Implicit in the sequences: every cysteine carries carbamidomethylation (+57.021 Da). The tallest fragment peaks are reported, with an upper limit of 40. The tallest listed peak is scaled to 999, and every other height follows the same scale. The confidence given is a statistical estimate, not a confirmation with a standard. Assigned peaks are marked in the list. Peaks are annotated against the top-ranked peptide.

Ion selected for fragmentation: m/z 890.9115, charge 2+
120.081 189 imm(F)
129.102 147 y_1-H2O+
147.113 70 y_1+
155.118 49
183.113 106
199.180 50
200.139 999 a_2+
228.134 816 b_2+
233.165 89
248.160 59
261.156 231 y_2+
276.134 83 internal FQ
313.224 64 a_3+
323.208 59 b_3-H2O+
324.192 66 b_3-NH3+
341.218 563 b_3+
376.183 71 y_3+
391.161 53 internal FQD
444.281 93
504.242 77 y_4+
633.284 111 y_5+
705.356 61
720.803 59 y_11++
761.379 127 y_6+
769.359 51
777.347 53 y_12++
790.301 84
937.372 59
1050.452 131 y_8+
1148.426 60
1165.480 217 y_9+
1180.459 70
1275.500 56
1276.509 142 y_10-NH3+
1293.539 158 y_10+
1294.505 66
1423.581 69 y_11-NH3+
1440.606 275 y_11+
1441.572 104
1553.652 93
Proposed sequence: NLLFQDCEKEQDNK [0.99]
Theoretical neutral mass: 1779.8098 Da; Mass error: -0.7 ppm; Bond coverage: 11 of 13; Source protein: Cytoskeleton-associated protein 2 (CKAP2, Q8WWK9); Residues: 556-569; Taxon: Homo sapiens; Precursor neutral mass: 1779.808 Da

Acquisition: This one is from Homo sapiens. Cleaved with trypsin. The data were collected using HCD fragmentation.